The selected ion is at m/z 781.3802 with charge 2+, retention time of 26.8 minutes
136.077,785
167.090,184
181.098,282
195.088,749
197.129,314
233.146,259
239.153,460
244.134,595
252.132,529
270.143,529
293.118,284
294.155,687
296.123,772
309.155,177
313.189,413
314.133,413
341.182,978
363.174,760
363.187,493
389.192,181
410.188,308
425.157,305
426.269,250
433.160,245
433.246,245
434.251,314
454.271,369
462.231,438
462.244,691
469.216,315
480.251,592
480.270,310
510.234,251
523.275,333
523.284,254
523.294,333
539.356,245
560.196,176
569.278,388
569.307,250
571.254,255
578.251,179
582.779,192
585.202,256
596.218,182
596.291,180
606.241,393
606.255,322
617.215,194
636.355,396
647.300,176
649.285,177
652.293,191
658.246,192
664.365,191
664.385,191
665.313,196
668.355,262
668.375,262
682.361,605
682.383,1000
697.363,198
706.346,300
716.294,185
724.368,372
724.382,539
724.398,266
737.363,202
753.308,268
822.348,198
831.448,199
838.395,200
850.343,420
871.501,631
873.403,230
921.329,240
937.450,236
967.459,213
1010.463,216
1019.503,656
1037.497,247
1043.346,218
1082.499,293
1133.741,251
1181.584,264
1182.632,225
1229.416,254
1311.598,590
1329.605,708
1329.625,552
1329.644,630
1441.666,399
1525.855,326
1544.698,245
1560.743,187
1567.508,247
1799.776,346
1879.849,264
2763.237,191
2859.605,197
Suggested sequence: GHVSVPFPDTYEIT
Probability: 99%
Modifications: none
Formula: C72H104N16O23
Monoisotopic mass: 1560.7460 Da
Matched intensity: 29%
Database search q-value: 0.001
Order not shown by the fragments: G1-H2, P6-F7, P8-T10, Y11-E12, I13-T14
Peaks accounted for:
mz,ion
233.146,y2
838.395,y7
1082.499,y9
1181.584,y10
195.088,b2
294.155,b3
480.251,b5
724.382,b7
1037.497,b10
1329.605,b12
665.313,b12++
967.459,y8-H2O
363.174,b4-H2O
462.244,b5-H2O
1019.503,b10-H2O
1311.598,b12-H2O
167.090,a2
296.123,PDT-H2O internal
314.133,PDT internal
606.241,PDTYE internal
136.077,imm(Y)

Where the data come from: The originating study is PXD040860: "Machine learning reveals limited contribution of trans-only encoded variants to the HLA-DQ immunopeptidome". The sample was sourced from Homo sapiens. Sample details: run type: fraction series; strain: IHW09084; material: HLA-homozygous B lymphoblastoid cells; medium: RPMI with 15% fetal bovine serum and sodium pyruvate; extract: HLA-DQ-bound peptides (SPVL3 antibody affinity eluate); fraction: RP-HPLC fraction 22. The samples were not digested with a protease. Recorded on TripleTOF 5600.